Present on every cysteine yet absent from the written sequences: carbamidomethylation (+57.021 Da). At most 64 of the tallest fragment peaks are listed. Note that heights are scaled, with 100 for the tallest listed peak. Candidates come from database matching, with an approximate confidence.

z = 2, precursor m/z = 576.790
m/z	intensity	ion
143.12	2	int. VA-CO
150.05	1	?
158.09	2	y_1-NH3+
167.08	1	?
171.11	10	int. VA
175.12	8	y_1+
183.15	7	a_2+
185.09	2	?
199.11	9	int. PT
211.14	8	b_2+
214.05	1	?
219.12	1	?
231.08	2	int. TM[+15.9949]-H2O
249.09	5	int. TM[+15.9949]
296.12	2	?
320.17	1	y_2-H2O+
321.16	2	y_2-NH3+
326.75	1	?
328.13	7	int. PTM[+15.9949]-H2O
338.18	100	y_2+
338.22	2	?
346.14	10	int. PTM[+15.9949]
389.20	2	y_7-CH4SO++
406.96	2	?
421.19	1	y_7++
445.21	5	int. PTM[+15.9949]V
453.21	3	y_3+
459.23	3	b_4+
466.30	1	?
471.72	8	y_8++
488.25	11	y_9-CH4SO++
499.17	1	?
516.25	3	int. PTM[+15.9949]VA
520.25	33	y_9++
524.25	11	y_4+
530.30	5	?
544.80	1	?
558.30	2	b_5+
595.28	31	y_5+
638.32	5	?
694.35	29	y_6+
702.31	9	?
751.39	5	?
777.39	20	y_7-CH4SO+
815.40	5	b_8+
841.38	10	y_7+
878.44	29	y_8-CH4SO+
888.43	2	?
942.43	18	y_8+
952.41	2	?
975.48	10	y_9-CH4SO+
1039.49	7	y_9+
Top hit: IPTM[+15.9949]VAADYR
Match confidence: 0.99
Next best: none
Theoretical neutral mass: 1151.5645 Da
Matched intensity: 90%
Bond coverage: 9 of 9
Observed mass: 1151.565 Da

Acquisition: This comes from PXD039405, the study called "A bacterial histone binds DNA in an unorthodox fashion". Sample conditions: organism: Bdellovibrio bacteriovorus; material: cells; extract: whole cell extract; method: Q Exactive, HCD, 120 min gradient. Protease used: trypsin. The fragments were produced by HCD.